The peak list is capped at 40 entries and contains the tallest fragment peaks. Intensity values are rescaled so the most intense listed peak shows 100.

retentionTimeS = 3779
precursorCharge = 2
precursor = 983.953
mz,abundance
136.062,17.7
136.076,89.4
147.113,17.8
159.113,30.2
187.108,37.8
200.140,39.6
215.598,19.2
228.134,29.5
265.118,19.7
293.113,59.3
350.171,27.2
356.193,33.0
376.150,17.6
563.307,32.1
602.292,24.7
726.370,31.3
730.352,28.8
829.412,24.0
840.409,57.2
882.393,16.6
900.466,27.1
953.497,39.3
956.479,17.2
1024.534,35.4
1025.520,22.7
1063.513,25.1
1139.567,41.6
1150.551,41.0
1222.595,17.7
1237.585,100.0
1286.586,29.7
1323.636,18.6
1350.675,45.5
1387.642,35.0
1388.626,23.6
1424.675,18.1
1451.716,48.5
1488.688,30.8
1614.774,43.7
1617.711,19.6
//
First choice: SVYETTM[Oxidation]DALNYSDTIK, near certain, 99%
Formula: C84H131N19O33S
Bonds covered: 12 of 16
Observed mass: 1965.891 Da
Order not fixed by the main ion series: S1-V2, S13-I16
Peaks accounted for:
147.113 → y1
563.307 → y5
726.370 → y6
840.409 → y7
953.497 → y8
1024.534 → y9
1139.567 → y10
1286.586 → y11
1387.642 → y12
1488.688 → y13
1617.711 → y14
187.108 → b2
350.171 → b3
1222.595 → y11-CH4SO
1323.636 → y12-CH4SO
882.393 → y15-NH3++
159.113 → a2
200.140 → int. LN-CO
228.134 → int. LN
265.118 → int. YE-CO
293.113 → int. YE
136.076 → imm(Y)

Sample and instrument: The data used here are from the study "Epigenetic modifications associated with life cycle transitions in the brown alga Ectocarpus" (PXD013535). This sample is of Ectocarpus siliculosus origin. Sample conditions: strain: Ec32; material: histones from isolated nuclei; extract: acid-extracted histones, SDS-PAGE gel band, protease digest. The enzyme used for digestion was trypsin. Tandem mass spectra were obtained on Q Exactive HF-X by means of HCD fragmentation.